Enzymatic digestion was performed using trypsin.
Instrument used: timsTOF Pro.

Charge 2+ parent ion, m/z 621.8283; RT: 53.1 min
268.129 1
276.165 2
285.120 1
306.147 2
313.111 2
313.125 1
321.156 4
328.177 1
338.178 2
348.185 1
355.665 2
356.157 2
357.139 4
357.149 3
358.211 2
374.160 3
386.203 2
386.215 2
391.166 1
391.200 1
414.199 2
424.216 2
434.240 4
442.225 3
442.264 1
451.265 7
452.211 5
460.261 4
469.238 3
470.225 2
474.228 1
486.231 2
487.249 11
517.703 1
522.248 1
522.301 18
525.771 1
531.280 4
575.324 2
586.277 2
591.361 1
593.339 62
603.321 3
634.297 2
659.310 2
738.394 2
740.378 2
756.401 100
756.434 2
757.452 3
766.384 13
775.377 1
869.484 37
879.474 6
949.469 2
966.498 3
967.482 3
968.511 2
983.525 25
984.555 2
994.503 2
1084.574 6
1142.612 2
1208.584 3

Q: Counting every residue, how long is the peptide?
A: 11 residues in total.

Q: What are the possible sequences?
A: TGTNLYAALYR
ID confidence: 0.99

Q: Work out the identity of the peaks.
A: 756.401 y6; 593.339 y5; 869.484 y7; 983.525 y8; 522.301 y4; 487.249 b5; 451.265 y3; 1084.574 y9; 357.139 b4-NH3; 434.240 y3-NH3; 321.156 y2-NH3; 469.238 b5-H2O; 966.498 y8-NH3; 386.203 internal GTNL; 338.178 y2; 356.157 b4-H2O; 470.225 b5-NH3

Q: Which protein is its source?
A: C3/C5 convertase (si:ch1073-280e3.1, A0A8C7UQQ3, Oncorhynchus mykiss), residues 420 to 430 (shared; other genes: 4).

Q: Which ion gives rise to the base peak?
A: Identity of m/z 756.401: y6 - the last 6 residues (YAALYR), charge 1+.

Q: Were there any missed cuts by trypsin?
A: Missed cleavages: none.